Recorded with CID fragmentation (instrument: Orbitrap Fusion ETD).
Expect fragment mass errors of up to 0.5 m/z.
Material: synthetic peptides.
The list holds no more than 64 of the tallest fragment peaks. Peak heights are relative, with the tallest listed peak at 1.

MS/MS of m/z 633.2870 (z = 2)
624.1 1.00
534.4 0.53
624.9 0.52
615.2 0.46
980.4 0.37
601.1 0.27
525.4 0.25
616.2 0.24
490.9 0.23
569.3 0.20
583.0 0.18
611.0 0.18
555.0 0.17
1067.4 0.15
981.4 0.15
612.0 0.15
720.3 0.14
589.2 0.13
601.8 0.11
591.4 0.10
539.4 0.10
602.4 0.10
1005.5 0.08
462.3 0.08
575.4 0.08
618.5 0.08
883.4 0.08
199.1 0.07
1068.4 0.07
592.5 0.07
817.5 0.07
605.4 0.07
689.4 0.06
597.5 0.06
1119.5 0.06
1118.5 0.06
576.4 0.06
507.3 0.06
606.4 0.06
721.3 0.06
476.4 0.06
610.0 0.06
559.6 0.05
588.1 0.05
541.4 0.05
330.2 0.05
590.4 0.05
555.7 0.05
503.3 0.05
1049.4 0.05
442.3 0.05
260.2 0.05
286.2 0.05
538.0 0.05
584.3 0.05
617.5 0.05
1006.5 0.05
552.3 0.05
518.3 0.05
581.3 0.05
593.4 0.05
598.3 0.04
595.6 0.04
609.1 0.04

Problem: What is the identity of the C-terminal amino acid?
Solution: Arginine, symbol R.

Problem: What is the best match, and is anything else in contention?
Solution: TPSPYEETGER, probability 99%

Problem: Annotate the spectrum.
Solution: b2 at 199.1, y7^2+ at 442.3, y4 at 462.3, y8^2+ at 490.9, a5 at 518.3, y9-18^2+ at 525.4, y9^2+ at 534.4, y10^2+ at 583.0, y5 at 591.4, parent-18^2+ at 624.1, y6 at 720.3, y6 M+1 at 721.3, y7 at 883.4, y8 at 980.4, y8 M+1 at 981.4, y9-18 at 1049.4, y9 at 1067.4, y9 M+1 at 1068.4